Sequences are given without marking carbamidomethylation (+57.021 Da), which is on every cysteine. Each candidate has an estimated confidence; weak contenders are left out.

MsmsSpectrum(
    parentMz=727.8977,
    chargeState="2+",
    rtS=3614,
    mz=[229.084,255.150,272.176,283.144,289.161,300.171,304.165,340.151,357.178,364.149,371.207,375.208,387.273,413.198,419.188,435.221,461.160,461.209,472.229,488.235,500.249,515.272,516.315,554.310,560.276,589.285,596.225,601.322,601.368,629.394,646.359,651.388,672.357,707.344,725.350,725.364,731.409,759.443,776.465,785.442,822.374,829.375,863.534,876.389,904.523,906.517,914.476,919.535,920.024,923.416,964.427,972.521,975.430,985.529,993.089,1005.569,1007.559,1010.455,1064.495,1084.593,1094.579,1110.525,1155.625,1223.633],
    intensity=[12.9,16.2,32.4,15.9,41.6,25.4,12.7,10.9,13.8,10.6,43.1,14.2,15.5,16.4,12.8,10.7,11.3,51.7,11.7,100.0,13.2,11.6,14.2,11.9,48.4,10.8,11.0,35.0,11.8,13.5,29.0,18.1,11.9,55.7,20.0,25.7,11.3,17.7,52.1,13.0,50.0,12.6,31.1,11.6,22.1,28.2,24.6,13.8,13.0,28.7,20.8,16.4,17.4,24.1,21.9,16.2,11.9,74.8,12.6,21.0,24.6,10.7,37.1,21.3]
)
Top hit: WLAVAELALPEDK - almost certain
Mods: none | Molecular formula: C68H107N15O20 | Precursor error: -0.6 ppm | Intensity explained: 25% | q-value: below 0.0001 | Residues the ladder does not order: W1-L2, P10-K13
Peak labels: 272.176 (a2); 300.171 (b2); 371.207 (b3); 488.235 (y4); 601.322 (y5); 672.357 (y6); 785.442 (y7); 914.476 (y8); 985.529 (y9); 1084.593 (y10); 1155.625 (y11)

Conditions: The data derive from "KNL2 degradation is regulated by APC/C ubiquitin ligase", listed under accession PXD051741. This sample is of Arabidopsis thaliana origin. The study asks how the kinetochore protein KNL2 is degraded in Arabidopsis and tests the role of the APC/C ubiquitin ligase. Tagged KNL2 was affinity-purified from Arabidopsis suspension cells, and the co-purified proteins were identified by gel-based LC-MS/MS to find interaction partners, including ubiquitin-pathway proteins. Conditions of this sample: extract: IgG bead affinity purification, in-gel tryptic digest. Enzyme used for proteolysis: trypsin. Spectrometer: maXis.